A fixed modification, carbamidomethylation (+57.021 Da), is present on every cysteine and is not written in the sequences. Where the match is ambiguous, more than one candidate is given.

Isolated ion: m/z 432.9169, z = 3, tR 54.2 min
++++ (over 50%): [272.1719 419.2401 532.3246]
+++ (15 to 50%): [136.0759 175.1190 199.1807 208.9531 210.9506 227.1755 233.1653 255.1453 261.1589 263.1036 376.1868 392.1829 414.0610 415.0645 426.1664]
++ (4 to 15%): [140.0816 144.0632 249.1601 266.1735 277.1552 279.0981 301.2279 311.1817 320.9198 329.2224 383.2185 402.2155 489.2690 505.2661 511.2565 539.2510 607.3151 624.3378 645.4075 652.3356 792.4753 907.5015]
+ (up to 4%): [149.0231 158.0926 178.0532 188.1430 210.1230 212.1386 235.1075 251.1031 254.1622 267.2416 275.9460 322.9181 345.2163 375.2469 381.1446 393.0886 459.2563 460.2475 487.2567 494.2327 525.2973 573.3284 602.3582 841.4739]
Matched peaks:
ion	m/z
y1 +R	175.1190
y2 +P	272.1719
y3 +F	419.2401
y3²⁺	210.1230
y4 +L	532.3246
y5 +L	645.4075
y6 +F	792.4753
y7 +D	907.5015
b2 +LL	227.1755
b4 +YD	505.2661
b5 +F	652.3356
y1-NH3	158.0926
y2-H2O	254.1622
y2-NH3	255.1453
y3-NH3	402.2155
b4-H2O	487.2567
a2	199.1807
a5	624.3378
internal-FL-CO	233.1653
internal-DF-CO	235.1075
internal-LY-CO	249.1601
internal-YD-CO	251.1031
internal-FL	261.1589
internal-DF	263.1036
internal-LY	277.1552
internal-YD	279.0981
internal-DFL	376.1868
internal-LYD	392.1829
internal-YDF	426.1664
internal-DFLL	489.2690
internal-LYDF	539.2510
imm Y	136.0759
Interpretation: LLYDFLLFPR [high, 99%]
Formula: C66H97N13O14; Monoisotopic mass: 1295.7278 Da; Precursor error: +0.8 ppm; Matched intensity: 73%; Peptide ends: one end was not made by the enzyme; Order not fixed by the main ion series: none

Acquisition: Species sampled: Homo sapiens. Sample conditions: material: lens fiber cells; extract: urea-insoluble fraction. Digest: trypsin. Spectra were recorded on Q Exactive using HCD fragmentation.